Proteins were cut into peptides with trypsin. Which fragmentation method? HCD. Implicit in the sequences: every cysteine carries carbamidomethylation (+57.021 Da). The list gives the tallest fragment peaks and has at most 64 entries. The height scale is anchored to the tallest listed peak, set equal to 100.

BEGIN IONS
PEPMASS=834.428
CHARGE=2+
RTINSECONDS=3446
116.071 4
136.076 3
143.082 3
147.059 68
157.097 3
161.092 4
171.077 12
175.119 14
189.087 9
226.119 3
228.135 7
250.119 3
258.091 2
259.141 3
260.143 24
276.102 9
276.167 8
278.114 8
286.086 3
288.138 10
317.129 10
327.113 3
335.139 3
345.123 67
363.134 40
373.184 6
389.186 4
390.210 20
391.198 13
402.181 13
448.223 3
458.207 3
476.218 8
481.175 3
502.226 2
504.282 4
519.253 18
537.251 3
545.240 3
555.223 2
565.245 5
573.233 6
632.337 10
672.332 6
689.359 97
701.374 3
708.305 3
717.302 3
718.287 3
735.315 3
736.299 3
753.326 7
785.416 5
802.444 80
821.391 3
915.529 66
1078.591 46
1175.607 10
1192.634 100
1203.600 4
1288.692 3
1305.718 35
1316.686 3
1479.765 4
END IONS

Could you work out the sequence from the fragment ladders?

With m/z 834.428 and charge 2+, the precursor has a neutral mass of 1666.841 Da.

The y series goes from the C-terminus, and its starting value is water plus a proton (19.018):
y1 175.119: +156.101 = R
y2 276.167: +101.048 = T
y3 390.210: +114.043 = N
y4 519.253: +129.043 = E
y5 632.337: +113.084 = L/I
y6 689.359: +57.022 = G
y7 802.444: +113.085 = L/I
y8 915.529: +113.085 = L/I
y9 1078.591: +163.062 = Y
y10 1192.634: +114.043 = N
y11 1305.718: +113.084 = L/I
MH+ exceeds the last y ion by 362.13, corresponding to residues left unassigned

In the b series, reading runs from the N-terminus and begins at a proton (1.007):
b? 363.134: +362.127 = residues left unassigned
b? 476.218: +113.084 = L/I
b? 753.326: +277.108 = a gap that fits N + Y (order open)

The steps fix <362.127>LNYLLGLENTR, where a mass stands for residues that they leave open. I and L are not distinguished.

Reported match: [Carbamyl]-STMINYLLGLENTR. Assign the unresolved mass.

The gap of 362.127 is [Carbamyl]-STM, calculated 362.126.
The whole peptide comes to 1666.835 Da, against 1666.841 measured.

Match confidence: 0.99
Fragment annotation: 175.119 -> y1; 276.167 -> y2; 390.210 -> y3; 519.253 -> y4; 632.337 -> y5; 689.359 -> y6; 802.444 -> y7; 915.529 -> y8; 1078.591 -> y9; 1192.634 -> y10; 1305.718 -> y11; 363.134 -> b3; 476.218 -> b4; 753.326 -> b6; 259.141 -> y2-17; 373.184 -> y3-17; 502.226 -> y4-17; 672.332 -> y6-17; 785.416 -> y7-17; 1175.607 -> y10-17; 1288.692 -> y11-17; 345.123 -> b3-18; 458.207 -> b4-18; 573.233 -> b5-17; 735.315 -> b6-18; 736.299 -> b6-17; 335.139 -> a3; 448.223 -> a4; 228.135 -> internal IN; 250.119 -> internal NY-28; 278.114 -> internal NY; 391.198 -> internal INY; 504.282 -> internal INYL; 136.076 -> immonium Y